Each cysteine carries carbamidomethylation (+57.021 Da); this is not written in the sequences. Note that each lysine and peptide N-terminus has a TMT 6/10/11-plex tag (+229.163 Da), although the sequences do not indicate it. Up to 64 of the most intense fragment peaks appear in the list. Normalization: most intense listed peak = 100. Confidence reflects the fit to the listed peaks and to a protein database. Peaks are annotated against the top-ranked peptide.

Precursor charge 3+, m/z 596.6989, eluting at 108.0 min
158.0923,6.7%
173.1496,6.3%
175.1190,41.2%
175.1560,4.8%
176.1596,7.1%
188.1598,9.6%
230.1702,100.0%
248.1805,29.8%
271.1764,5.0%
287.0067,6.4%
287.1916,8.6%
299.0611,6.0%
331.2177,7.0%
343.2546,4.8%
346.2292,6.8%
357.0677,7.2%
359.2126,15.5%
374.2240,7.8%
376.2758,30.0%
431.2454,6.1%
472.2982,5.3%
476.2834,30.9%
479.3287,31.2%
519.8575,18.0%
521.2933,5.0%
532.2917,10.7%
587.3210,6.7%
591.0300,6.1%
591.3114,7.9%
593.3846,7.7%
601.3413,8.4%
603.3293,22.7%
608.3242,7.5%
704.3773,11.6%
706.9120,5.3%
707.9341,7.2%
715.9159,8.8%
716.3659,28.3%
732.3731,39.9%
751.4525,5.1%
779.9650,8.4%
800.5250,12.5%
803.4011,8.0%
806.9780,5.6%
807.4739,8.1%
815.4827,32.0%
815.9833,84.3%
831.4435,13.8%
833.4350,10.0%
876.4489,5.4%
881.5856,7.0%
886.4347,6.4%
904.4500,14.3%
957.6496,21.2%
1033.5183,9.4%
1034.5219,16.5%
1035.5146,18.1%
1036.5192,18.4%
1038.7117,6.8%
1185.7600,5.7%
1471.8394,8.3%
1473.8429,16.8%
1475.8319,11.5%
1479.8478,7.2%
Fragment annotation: whole tag = 230.1702; b1 = 287.1916; a2 = 346.2292; b2 = 374.2240; y1 = 376.2758; b3 = 431.2454; y4 2+ = 479.3287; y5-H2O 2+ = 519.8575; b4 = 532.2917; p-NH3 3+ = 591.0300; y6 2+ = 593.3846; b5 = 603.3293; a6 = 704.3773; b10 2+ = 706.9120; y9 2+ = 707.9341; b6 = 732.3731; y10 2+ = 751.4525; b7 = 831.4435; y4 = 957.6496; y5-H2O = 1038.7117; y6 = 1185.7600
Shortlist:
1. GSGTAEVE[-18.0106]LKK (confidence 90%)
Mods: dehydration on E8
Formula: C71[13C]12H141N16[15N]3O23
Calculated mass: 1787.0761 Da
Precursor mass error: -0.7 ppm
Matched intensity: 39%
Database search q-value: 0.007
Source protein: Pyruvate kinase PKM (PKM, P14618)
Protein's organism: Homo sapiens
Residues the ladder does not order: E8-K10

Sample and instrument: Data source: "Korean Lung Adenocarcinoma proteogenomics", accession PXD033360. Organism(s): Homo sapiens. Sample conditions: material: lung tissue; clinical group: never-smoker lung adenocarcinoma without EGFR or ALK alteration; extract: tryptic peptides, high-pH reversed-phase fraction, global proteome; fraction: 7. The proteins underwent trypsin digestion. The peptide ions were fragmented by HCD; the mass spectrometer was Q Exactive.